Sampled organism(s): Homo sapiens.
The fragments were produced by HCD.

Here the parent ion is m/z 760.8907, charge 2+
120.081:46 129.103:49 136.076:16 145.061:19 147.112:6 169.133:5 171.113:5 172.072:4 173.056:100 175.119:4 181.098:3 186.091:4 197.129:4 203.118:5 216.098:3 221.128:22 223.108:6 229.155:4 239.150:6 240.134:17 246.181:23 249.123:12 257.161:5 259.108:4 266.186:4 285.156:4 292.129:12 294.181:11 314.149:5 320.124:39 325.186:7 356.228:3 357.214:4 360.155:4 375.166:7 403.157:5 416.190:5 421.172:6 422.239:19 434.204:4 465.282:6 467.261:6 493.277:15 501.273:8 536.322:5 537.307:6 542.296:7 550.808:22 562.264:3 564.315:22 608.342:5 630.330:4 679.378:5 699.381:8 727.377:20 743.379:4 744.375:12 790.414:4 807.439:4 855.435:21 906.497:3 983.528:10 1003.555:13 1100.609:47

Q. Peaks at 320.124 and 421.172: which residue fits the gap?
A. Gap 101.048: threonine (T), residue mass 101.048.

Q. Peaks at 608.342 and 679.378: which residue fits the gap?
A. The observed gap, 71.036, agrees with the residue mass of alanine (A), 71.037.

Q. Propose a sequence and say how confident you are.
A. (+43.01)-EFTPPVQAAYQKV (confident, 99%)

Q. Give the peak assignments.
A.
y_2	246.181
y_4	537.307
y_5	608.342
y_6	679.378
y_7	807.439
y_8	906.497
y_9	1003.555
y_10	1100.609
y_10++	550.808
b_1	173.056
b_2	320.124
b_3	421.172
y_2-NH3	229.155
y_3-H2O	356.228
y_3-NH3	357.214
y_7-NH3	790.414
y_10-NH3++	542.296
b_3-H2O	403.157
a_1	145.061
a_2	292.129
int PV-CO	169.133
int PV	197.129
int FT-CO	221.128
int FT	249.123
int QK	257.161
int PPV	294.181
int PVQ	325.186
int PPVQ	422.239
int QAAY	434.204
int PVQAA	467.261
int PPVQA	493.277
int PPVQAA	564.315
imm F	120.081
imm Y	136.076